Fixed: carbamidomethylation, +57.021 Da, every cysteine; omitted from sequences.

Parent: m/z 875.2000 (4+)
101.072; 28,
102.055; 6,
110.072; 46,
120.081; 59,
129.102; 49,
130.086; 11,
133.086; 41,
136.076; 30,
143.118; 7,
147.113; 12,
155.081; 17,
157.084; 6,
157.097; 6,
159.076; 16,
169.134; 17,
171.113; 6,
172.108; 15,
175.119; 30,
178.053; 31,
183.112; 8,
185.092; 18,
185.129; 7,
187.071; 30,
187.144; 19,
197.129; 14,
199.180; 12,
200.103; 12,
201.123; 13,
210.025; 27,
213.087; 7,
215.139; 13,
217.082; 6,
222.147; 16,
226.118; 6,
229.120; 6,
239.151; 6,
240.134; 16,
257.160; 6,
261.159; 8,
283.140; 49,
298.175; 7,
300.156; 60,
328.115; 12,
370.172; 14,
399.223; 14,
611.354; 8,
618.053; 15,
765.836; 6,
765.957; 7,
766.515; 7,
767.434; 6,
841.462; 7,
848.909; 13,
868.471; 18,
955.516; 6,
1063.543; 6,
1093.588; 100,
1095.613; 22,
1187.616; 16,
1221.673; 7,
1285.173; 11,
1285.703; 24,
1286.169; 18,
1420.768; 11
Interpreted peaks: 175.119 is y1; 868.471 is y7; 1093.588 is y10; 1221.673 is y11; 611.354 is y11^2; 1420.768 is y13; 767.434 is y14^2; 1285.173 is y23^2; 187.071 is b2; 300.156 is b3; 399.223 is b4; 159.076 is a2; 226.118 is PGA internal; 283.140 is PGQ internal; 298.175 is PVT internal; 370.172 is SPGQ internal; 101.072 is immonium Q; 102.055 is immonium E; 110.072 is immonium H; 120.081 is immonium F
Proposed peptides:
  DALVCSPGQPVTFSEEVFLAQKPGAPLQAFHR isolated at M+1, 80%
  DALVCSPGQPVTFSEEVFLAQ[+0.9840]KPGAPLQAFHR, 5%
Protein: DENN domain-containing protein 1C (DENND1C, Q8IV53) | Residues: 345-376 | Taxon: Homo sapiens | Neutral mass: 3496.771 Da (M+1 peak)

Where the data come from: Sample source (organism): Homo sapiens. Sample details: material: peripheral blood mononuclear cells; treatment: inflammatory stimulation; extract: cytoplasmic protein fraction; method: Q Exactive, shotgun LC-MS/MS. Digestion was done with trypsin. The spectra were recorded with HCD fragmentation.